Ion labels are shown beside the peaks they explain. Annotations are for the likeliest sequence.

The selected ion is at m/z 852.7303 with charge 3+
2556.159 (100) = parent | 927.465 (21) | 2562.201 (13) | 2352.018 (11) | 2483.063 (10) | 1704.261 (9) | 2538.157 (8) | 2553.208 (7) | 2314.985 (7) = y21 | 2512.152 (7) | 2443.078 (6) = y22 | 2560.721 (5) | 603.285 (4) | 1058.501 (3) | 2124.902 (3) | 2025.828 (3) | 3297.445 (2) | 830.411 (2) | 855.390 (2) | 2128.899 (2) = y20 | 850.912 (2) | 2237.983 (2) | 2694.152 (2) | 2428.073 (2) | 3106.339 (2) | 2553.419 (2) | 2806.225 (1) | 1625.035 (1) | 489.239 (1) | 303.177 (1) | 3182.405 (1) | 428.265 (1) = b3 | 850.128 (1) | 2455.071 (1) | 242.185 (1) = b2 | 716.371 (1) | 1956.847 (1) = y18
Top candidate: IKWGDAGAEYVVESTGVFTTMEK with a potassium ion in place of a proton (+37.956 Da) (unlocalised), low
Neutral mass: 2555.169 Da

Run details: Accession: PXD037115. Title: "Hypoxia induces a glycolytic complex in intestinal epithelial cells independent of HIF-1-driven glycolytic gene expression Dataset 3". Biological source: Homo sapiens. Recorded for this sample: strain: Caco-2; material: cells. Proteins were cut into peptides with trypsin. Acquisition was done on Q Exactive. Peaks come from MaxQuant's processed lists, in which most multiply charged fragments are given as 1+.